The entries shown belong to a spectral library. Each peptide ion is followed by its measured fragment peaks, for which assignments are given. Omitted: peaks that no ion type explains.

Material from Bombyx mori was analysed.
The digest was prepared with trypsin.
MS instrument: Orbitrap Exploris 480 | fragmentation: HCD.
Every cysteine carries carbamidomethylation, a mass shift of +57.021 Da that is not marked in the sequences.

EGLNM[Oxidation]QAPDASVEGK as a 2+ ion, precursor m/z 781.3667
186.12 5 y2-H2O
187.07 9 b2
200.14 4 internal LN-CO
204.13 24 y2
228.14 6 internal LN
262.09 9 internal NM[Oxidation]
282.15 4 b3-H2O
284.12 6 internal APD
315.17 14 y3-H2O
333.18 19 y3
390.14 6 internal NM[Oxidation]Q
396.19 11 b4-H2O
397.17 6 b4-NH3
432.25 7 y4
461.18 5 internal NM[Oxidation]QA
519.28 12 y5
543.22 25 b5-H2O
561.24 5 b5
599.27 9 internal PDASVE
671.29 6 b6-H2O
672.27 4 b6-NH3
705.34 4 y7
742.32 10 b7-H2O
760.33 4 b7
784.39 5 y8-H2O
802.40 100 y8
873.43 44 y9
983.48 5 y10-H2O
984.47 15 y10-NH3
1001.49 14 y10
1084.53 5 y11-CH4SO
1148.53 9 y11
Certainty: firm

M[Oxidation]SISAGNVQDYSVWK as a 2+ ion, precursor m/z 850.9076
159.09 30 imm(W)
207.08 27 a2
235.08 86 b2
284.16 29 b3-CH4SO
330.15 37 b3-H2O
333.19 57 y2
348.16 100 b3
519.30 27 y4
682.36 35 y5
797.39 23 y6
925.45 39 y7
1024.51 24 y8
1195.59 58 y10
1266.61 31 y11
1353.65 88 y12
Certainty: good

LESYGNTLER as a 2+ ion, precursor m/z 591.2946
136.08 15 imm(Y)
158.09 2 y1-NH3
175.12 17 y1
189.09 1 internal ES-CO
199.07 2 internal ES-H2O
215.14 61 a2
217.08 2 internal ES
223.11 16 internal SY-CO
243.13 37 b2
251.10 3 internal SY
273.12 1 internal GNT
287.14 1 y2-NH3
304.16 4 y2
312.16 6 b3-H2O
330.17 7 b3
400.22 1 y3-NH3
417.25 4 y3
501.27 1 y4-NH3
518.30 6 y4
615.31 2 y5-NH3
632.34 8 y5
671.35 2 y6-H2O
672.34 5 y6-NH3
689.36 46 y6
835.40 2 y7-NH3
852.42 23 y7
921.45 4 y8-H2O
922.43 6 y8-NH3
939.46 100 y8
1050.49 7 y9-H2O
1068.50 19 y9
Certainty: firm